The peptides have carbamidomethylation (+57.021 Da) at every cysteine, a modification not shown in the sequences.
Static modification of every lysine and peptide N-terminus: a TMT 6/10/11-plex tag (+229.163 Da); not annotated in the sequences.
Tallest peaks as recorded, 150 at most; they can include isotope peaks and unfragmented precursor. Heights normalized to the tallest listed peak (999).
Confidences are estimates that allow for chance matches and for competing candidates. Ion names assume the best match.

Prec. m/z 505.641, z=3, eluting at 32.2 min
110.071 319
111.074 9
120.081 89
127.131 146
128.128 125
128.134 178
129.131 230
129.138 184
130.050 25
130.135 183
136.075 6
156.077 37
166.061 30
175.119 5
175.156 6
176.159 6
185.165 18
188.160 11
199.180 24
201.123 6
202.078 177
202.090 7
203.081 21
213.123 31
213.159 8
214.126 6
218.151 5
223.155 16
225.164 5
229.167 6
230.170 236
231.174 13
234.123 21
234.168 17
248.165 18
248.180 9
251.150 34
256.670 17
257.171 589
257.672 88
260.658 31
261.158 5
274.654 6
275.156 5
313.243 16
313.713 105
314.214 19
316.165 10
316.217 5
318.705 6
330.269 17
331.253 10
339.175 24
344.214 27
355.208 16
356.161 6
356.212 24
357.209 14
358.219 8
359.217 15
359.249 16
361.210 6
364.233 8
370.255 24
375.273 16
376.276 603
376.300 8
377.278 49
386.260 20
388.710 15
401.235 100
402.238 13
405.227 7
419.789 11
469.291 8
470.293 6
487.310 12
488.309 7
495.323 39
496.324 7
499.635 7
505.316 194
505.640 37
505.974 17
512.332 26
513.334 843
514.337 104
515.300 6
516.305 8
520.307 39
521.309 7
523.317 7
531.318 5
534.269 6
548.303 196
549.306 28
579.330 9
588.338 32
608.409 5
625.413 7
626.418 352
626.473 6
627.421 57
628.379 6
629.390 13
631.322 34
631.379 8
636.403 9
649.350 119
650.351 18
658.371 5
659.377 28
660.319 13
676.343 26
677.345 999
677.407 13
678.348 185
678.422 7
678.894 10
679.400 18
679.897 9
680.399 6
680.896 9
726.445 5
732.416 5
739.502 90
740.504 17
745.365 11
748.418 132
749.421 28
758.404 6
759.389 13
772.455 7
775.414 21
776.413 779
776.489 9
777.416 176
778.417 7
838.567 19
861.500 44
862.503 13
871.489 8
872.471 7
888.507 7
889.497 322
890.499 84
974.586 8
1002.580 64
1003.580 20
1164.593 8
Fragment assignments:
- 376.276: y_1 +K
- 513.334: y_2 +H
- 257.171: y_2++
- 626.418: y_3 +I
- 313.713: y_3++
- 739.502: y_4 +I
- 370.255: y_4++
- 838.567: y_5 +V
- 419.789: y_5++
- 344.214: b_1 +N
- 401.235: b_2 +G
- 548.303: b_3 +F
- 677.345: b_4 +E
- 776.413: b_5 +V
- 889.497: b_6 +I
- 1002.580: b_7 +I
- 359.249: y_1-NH3
- 495.323: y_2-H2O
- 608.409: y_3-H2O
- 660.319: b_4-NH3
- 758.404: b_5-H2O
- 759.389: b_5-NH3
- 871.489: b_6-H2O
- 872.471: b_6-NH3
- 316.217: a_1
- 520.307: a_3
- 649.350: a_4
- 748.418: a_5
- 861.500: a_6
- 974.586: a_7
- 499.635: prec-H2O+++
- 505.640: prec+++
- 185.165: internal-VI-CO
- 213.159: internal-VI
- 223.155: internal-IH-CO
- 251.150: internal-IH
- 364.233: internal-IIH
- 110.071: Imm-H
- 120.081: Imm-F
- 230.170: tag ion
- 127.131: tag reporter
- 128.128: tag reporter
- 128.134: tag reporter
- 129.131: tag reporter
- 129.138: tag reporter
- 130.135: tag reporter
- 111.074: Imm-H M+1
- 231.174: tag ion M+1
- 257.672: y_2++ M+1
- 314.214: y_3++ M+1
- 377.278: y_1 M+1
- 402.238: b_2 M+1
- 496.324: y_2-H2O M+1
- 505.974: prec+++ M+1
- 514.337: y_2 M+1
- 521.309: a_3 M+1
- 549.306: b_3 M+1
- 627.421: y_3 M+1
- 650.351: a_4 M+1
- 678.348: b_4 M+1
- 740.504: y_4 M+1
- 749.421: a_5 M+1
- 777.416: b_5 M+1
- 778.417: b_5 M+2
- 862.503: a_6 M+1
- 890.499: b_6 M+1
- 1003.580: b_7 M+1
Best candidate: NGFEVIIHK
Estimated confidence: 99%
Also possible: none in contention
Share of listed intensity explained: 86% | Bonds covered: 8 of 8 | Neutral mass: 1513.901 Da | Order taken from the database: none

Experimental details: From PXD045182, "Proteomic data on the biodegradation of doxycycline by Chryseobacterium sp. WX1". Sampled organism(s): Chryseobacterium sp. P567. Conditions of this sample: strain: WX1; material: cells; time: 24 h; medium: doxycycline degradation medium. The digestion used trypsin. Fragmentation: HCD; instrument: Orbitrap Exploris 480.